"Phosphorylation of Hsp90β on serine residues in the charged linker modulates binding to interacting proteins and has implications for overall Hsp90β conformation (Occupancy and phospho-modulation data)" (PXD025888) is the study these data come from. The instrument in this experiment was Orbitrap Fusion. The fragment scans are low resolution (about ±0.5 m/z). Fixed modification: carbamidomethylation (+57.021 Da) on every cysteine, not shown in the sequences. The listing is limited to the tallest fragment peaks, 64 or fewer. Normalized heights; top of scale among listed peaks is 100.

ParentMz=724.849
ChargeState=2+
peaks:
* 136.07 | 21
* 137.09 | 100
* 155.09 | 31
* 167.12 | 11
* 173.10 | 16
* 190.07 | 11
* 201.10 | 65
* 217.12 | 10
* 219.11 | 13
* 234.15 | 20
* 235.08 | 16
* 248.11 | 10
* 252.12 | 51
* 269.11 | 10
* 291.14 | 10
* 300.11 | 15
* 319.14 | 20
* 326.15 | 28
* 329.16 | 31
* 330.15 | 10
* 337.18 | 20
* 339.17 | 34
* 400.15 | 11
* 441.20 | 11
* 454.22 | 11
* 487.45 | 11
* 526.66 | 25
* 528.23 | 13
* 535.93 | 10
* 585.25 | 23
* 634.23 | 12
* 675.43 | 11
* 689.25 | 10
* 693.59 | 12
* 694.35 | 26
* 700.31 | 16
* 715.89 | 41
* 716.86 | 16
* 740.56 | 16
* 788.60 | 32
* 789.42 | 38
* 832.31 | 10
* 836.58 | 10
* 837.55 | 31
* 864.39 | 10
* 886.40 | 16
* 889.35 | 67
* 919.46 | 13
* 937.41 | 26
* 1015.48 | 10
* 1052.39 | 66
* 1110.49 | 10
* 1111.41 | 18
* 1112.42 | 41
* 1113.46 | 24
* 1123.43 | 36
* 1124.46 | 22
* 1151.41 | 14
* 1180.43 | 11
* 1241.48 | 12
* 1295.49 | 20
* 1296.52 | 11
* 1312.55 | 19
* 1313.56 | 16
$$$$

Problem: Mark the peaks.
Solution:
137.09,y1-H2O
155.09,y1
252.12,y2-NH3
269.11,y2
326.15,y3
441.20,y4
694.35,b6
715.89,precursor-H2O²⁺
919.46,b8-H2O
937.41,b8
1123.43,b10
1124.46,b10+i
1180.43,b11

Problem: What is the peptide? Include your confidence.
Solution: R[+10.0083]PAMLDNEADGNK[+8.0142]
ID confidence: almost certain, 99%

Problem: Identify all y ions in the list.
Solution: y1, y2, y3 and y4.

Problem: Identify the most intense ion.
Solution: Peak m/z 137.09 -> y1-H2O: the last residue (K), charge 1+ after loss of water.

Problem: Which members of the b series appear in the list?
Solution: b6, b8, b10 and b11.

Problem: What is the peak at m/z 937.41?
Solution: m/z 937.41 is identified as b8, representing the first 8 residues (RPAMLDNE), charge 1+.